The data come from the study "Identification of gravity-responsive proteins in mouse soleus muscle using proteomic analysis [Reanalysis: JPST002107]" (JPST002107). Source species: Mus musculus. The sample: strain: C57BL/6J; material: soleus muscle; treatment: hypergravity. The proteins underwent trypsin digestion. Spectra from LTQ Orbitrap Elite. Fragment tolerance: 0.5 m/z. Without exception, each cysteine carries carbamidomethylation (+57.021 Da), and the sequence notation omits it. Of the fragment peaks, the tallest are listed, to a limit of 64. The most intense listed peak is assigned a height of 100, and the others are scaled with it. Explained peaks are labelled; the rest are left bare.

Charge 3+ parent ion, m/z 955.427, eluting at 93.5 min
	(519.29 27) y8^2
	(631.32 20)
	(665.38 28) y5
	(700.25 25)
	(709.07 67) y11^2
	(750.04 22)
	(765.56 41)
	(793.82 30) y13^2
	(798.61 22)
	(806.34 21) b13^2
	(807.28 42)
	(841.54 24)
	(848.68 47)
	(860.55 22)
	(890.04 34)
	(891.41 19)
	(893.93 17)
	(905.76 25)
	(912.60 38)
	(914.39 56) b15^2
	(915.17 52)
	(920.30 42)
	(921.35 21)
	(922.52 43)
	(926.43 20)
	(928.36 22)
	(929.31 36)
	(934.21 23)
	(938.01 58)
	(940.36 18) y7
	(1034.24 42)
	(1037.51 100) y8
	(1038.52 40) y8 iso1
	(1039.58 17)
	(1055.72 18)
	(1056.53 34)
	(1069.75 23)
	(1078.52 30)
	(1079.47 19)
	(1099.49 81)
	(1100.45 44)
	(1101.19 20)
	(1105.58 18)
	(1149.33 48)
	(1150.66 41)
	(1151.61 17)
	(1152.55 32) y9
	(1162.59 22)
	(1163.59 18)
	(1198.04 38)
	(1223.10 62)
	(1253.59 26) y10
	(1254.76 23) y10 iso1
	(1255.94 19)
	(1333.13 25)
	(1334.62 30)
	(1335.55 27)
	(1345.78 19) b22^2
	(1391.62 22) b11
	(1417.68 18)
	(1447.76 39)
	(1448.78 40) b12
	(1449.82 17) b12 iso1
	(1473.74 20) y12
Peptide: LDW(+31.99)SHNFTNMLGYTDPQFTELM(+15.99)R 20%; LDWSHNFTNM(+31.99)LGYTDPQFTELM(+15.99)R 10%; none of these 70%
Precursor neutral mass: 2863.259 Da